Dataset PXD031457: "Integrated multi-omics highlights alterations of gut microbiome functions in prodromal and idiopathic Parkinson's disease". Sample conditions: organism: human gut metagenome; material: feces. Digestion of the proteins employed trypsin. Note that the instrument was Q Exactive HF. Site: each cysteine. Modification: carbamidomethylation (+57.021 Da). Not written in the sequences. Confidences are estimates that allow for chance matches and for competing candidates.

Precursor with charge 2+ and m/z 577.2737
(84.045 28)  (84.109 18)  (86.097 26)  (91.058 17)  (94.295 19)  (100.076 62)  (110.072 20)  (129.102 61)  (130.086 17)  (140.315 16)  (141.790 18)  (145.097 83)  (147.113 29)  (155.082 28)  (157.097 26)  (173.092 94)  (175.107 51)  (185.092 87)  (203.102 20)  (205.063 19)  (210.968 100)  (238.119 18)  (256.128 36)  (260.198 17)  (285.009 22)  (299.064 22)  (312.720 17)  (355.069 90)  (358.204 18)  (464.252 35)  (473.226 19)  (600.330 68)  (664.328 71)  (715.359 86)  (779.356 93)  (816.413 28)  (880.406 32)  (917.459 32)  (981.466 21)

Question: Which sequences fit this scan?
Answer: ATTTDAEGM(ox)IK, confident

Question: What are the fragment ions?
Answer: imm. E-H2O at 84.05 | imm. L/I at 86.10 | y1-H2O at 129.10 | y1-NH3 at 130.09 | a2 at 145.10 | y1 at 147.11 | b2-H2O at 155.08 | b2 at 173.09 | b3-H2O at 256.13 | y2 at 260.20 | y4 at 464.25 | y6-CH4SO at 600.33 | y6 at 664.33 | y7-CH4SO at 715.36 | y7 at 779.36 | y8-CH4SO at 816.41 | y8 at 880.41 | y9-CH4SO at 917.46 | y9 at 981.47

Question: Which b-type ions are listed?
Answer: b2.

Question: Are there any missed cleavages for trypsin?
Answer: None were missed.